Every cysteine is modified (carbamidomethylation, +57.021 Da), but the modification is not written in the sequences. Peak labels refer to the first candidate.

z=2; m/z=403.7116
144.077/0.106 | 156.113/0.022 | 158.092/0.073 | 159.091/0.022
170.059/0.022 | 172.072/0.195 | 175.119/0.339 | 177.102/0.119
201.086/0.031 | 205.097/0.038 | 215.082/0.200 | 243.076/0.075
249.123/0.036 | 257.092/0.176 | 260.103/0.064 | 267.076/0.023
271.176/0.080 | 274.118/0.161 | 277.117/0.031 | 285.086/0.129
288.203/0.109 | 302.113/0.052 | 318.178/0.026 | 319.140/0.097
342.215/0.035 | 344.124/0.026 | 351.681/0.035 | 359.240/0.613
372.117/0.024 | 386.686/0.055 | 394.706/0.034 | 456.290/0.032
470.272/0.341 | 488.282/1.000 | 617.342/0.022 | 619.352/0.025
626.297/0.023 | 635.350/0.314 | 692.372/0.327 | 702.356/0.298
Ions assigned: 175.119 y1; 288.203 y2; 359.240 y3; 488.282 y4; 635.350 y5; 318.178 y5^2+; 692.372 y6; 172.072 b2; 319.140 b3; 158.092 y1-NH3; 271.176 y2-NH3; 342.215 y3-NH3; 470.272 y4-H2O; 617.342 y5-H2O; 302.113 b3-NH3; 144.077 a2; 394.706 p-H2O^2+; 177.102 GF-CO internal; 201.086 EA internal; 205.097 GF internal; 249.123 FE-CO internal; 277.117 FE internal
Best match: NGFEALR
Probability correct: 99%
Lower-ranked matches: nothing close
Molecular formula: C35H55N11O11 | Monoisotopic mass: 805.4083 Da | Share of listed intensity explained: 74% | Observed mass: 805.409 Da | Order taken from the database: none

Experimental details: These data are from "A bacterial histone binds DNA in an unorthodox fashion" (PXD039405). Cleaved with trypsin. Fragmentation was done with HCD.